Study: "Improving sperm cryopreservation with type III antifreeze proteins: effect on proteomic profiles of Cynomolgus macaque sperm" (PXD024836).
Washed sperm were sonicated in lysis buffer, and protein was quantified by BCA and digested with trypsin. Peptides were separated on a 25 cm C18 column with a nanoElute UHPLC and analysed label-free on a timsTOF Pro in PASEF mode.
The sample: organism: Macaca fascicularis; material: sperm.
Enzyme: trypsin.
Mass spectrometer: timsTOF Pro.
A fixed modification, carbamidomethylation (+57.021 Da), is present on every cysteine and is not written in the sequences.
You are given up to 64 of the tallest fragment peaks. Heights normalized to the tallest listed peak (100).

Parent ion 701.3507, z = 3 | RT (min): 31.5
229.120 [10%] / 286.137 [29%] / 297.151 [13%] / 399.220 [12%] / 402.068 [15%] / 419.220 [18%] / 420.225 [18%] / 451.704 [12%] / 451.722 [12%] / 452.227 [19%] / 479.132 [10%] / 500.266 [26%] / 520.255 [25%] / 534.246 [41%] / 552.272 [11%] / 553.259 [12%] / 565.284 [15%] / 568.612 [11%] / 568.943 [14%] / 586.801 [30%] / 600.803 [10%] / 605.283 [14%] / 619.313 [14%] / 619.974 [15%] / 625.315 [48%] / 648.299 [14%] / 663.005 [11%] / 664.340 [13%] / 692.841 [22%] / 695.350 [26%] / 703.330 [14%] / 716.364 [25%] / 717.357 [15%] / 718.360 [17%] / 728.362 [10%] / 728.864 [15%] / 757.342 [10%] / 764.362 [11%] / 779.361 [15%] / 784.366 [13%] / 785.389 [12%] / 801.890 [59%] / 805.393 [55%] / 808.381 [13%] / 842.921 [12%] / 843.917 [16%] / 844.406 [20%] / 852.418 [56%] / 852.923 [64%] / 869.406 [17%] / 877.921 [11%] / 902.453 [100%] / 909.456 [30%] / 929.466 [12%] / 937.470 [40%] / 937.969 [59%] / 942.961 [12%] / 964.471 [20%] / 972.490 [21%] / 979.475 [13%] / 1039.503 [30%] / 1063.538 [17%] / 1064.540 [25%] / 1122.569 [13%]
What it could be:
#1 DLGLTGNHGVVHPSLADSANK 99%
Modified residues: none
Chemical formula: C89H144N28O31
Theoretical neutral mass: 2101.0552 Da
Share of listed intensity explained: 61%
Bonds covered: 15 of 20
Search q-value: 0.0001
Neutral mass: 2101.030 Da
Residues whose order the peaks leave open: G6-N7, G9-V10, S18-K21
Assigned peaks: 229.120 = b2, 286.137 = b3, 399.220 = b4, 419.220 = y4, 451.722 = y9(2+), 500.266 = b5, 520.255 = y10(2+), 534.246 = y5, 600.803 = b12(2+), 605.283 = y6, 625.315 = y19(3+), 663.005 = y20(3+), 692.841 = b14(2+), 695.350 = parent-H2O(3+), 716.364 = y14(2+), 718.360 = y7, 801.890 = y16(2+), 805.393 = y8, 808.381 = b8, 852.418 = y17(2+), 852.923 = y17(2+) iso1, 902.453 = y9, 937.470 = y19(2+), 937.969 = y19(2+) iso1, 964.471 = b10, 1039.503 = y10, 1063.538 = b11